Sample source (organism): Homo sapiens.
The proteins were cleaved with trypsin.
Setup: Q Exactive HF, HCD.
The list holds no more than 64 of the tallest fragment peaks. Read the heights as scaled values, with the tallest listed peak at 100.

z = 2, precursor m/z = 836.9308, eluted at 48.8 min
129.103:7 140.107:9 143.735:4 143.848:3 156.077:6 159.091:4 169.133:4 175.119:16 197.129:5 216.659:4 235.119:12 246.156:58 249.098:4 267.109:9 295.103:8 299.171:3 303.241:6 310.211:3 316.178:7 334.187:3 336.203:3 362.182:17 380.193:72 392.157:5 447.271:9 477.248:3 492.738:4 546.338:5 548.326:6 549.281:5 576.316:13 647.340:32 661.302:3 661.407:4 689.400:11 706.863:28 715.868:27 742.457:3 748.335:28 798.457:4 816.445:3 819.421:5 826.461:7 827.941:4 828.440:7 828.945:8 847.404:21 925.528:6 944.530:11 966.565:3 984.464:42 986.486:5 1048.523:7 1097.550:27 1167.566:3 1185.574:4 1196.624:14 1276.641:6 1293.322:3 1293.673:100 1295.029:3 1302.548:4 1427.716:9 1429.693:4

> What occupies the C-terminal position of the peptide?
Arginine [R].

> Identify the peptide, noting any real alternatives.
LEHPVLHVSWNDAR (prob. 99%)

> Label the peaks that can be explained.
y1 (175.119) | y2 (246.156) | y5 (661.302) | y6 (748.335) | y7 (847.404) | y8 (984.464) | y8++ (492.738) | y9 (1097.550) | y9++ (549.281) | y10 (1196.624) | y11 (1293.673) | y11++ (647.340) | y12++ (715.868) | b3 (380.193) | b4 (477.248) | b5 (576.316) | b6 (689.400) | b7 (826.461) | b8 (925.528) | b12 (1427.716) | y11-NH3 (1276.641) | y12-H2O++ (706.863) | b3-H2O (362.182) | a6 (661.407) | prec-H2O++ (827.941) | int(PV-CO) (169.133) | int(PV) (197.129) | int(HP) (235.119) | int(EH-H2O) (249.098) | int(EH) (267.109) | int(PVL) (310.211) | int(HPV) (334.187) | int(HPVL) (447.271) | int(PVLHV) (546.338) | immonium W (159.091) | prec-H2O++ isotope (828.440) | prec-H2O++ 2nd isotope (828.945)

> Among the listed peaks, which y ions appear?
y1, y2, y5, y6, y7, y8, y9, y10, y11 and y12.

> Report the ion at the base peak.
Identity of m/z 1293.673: y11 - the last 11 residues (PVLHVSWNDAR), charge 1+.

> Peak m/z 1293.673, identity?
Ion y11 is the peak at m/z 1293.673: the last 11 residues (PVLHVSWNDAR), charge 1+.